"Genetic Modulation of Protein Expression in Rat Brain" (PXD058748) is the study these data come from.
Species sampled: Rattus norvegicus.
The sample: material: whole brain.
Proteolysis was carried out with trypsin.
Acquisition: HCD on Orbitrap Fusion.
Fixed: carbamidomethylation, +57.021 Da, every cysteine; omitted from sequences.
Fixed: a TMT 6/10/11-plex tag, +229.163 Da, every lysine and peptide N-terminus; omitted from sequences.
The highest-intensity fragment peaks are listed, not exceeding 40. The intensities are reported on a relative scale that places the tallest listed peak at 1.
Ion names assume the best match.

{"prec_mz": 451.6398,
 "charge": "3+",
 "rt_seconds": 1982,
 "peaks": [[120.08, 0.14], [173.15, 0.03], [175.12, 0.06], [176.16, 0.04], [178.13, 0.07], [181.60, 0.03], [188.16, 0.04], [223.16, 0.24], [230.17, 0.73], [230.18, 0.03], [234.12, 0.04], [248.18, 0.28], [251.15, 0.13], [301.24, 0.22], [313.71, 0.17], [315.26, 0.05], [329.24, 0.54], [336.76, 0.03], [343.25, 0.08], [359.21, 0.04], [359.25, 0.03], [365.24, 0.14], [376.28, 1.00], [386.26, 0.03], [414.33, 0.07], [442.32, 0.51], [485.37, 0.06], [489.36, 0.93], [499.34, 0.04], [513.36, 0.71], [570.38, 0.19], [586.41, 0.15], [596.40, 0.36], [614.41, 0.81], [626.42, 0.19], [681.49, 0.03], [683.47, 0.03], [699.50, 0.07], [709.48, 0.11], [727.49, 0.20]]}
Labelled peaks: {"y1+": 376.28, "y2+": 489.36, "y3+": 626.42, "y3++": 313.71, "b1+": 329.24, "b2+": 442.32, "b3+": 513.36, "b4+": 614.41, "b5+": 727.49, "y1-NH3+": 359.25, "b4-H2O+": 596.40, "b5-H2O+": 709.48, "a1+": 301.24, "a2+": 414.33, "a3+": 485.37, "a4+": 586.41, "a5+": 699.50, "LH-CO internal": 223.16, "LH internal": 251.15, "tag ion": 230.17}
Ranked matches:
* VIATLHIK, almost certain
Molecular formula: C58[13C]8H115N13[15N]2O14
Share of listed intensity explained: 84%
Bonds covered: 7 of 7
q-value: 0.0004
Taxon: Rattus norvegicus
Neutral mass: 1351.898 Da
Order not fixed by the main ion series: none